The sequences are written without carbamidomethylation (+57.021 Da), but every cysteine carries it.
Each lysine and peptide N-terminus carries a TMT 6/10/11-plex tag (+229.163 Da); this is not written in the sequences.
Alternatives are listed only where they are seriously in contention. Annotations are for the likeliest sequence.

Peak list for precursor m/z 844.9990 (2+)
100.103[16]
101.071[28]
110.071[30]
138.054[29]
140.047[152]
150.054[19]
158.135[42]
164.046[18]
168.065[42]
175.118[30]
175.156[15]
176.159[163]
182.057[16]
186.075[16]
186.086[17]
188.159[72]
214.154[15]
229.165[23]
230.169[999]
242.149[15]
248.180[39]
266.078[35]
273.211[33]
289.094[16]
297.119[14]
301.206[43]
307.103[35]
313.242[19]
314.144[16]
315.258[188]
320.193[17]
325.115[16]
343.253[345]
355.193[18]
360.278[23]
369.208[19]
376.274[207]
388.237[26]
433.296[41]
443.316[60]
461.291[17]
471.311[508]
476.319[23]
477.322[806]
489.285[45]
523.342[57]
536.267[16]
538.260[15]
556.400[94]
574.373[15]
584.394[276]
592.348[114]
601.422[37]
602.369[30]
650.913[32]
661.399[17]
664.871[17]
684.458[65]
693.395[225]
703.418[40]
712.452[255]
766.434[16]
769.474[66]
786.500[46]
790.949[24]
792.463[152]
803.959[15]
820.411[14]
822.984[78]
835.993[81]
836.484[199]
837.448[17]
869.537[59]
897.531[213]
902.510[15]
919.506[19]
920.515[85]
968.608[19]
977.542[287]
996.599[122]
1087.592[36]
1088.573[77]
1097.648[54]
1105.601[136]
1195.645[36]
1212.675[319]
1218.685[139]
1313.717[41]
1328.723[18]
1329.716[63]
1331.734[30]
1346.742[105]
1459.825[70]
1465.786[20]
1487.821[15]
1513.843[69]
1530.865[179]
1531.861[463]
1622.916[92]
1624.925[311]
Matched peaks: 376.274 = y1 +K; 477.322 = y2 +T; 592.348 = y3 +D; 693.395 = y4 +T; 792.463 = y5 +V; 920.515 = y6 +Q; 977.542 = y7 +G; 1105.601 = y8 +Q; 1218.685 = y9 +L; 1346.742 = y10 +Q; 343.253 = b1 +L; 471.311 = b2 +Q; 584.394 = b3 +L; 712.452 = b4 +Q; 769.474 = b5 +G; 897.531 = b6 +Q; 996.599 = b7 +V; 1097.648 = b8 +T; 1212.675 = b9 +D; 1313.717 = b10 +T; 902.510 = y6-H2O; 1087.592 = y8-H2O; 1088.573 = y8-NH3; 1328.723 = y10-H2O; 1329.716 = y10-NH3; 664.871 = y10-H2O^2; 1195.645 = b9-NH3; 315.258 = a1; 443.316 = a2; 556.400 = a3; 684.458 = a4; 869.537 = a6; 968.608 = a7; 835.993 = parent-H2O^2; 836.484 = parent-NH3^2; 186.086 = QG internal; 214.154 = QL-CO internal; 242.149 = QL internal; 314.144 = QGQ internal; 101.071 = imm(Q); 230.169 = whole tag
Best hit: LQLQGQVTDTK
Probability correct: 0.99
Mods: only the fixed ones
Elemental formula: C68[13C]8H131N17[15N]2O23
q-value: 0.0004
Order not fixed by the main ion series: none

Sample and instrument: organism=Nematostella vectensis. Experimental condition: material: decellularized mesoglea (extracellular matrix). The protease here was trypsin. What were the spectra measured on? Q Exactive.